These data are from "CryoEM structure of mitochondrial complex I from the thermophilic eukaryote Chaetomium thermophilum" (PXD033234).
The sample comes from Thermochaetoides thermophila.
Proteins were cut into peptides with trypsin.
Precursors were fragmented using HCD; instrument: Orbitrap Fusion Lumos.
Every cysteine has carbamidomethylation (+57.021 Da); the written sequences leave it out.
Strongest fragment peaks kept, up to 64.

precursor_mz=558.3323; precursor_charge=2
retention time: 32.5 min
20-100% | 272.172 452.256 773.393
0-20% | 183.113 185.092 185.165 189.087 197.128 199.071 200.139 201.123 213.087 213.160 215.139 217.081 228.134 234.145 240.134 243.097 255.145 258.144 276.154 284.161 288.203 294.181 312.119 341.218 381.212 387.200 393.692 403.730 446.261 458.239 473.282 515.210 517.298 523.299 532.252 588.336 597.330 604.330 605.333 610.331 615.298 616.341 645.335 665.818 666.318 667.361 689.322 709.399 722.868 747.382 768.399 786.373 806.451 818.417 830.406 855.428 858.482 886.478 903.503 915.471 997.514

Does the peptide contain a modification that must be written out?
No.

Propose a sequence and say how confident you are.
VLPPVSPGPPR
Conf.: 99%
Also possible: nothing close

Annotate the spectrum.
y2 (272.172), y5 (523.299), y6 (610.331), y7 (709.399), y8 (806.451), y8^2+ (403.730), y9 (903.503), y9^2+ (452.256), b2 (213.160), y2-17 (255.145), y9-17 (886.478), a2 (185.165), internal SP (185.092), internal PV (197.128), internal PVS (284.161), internal PPV (294.181), internal PPVS (381.212)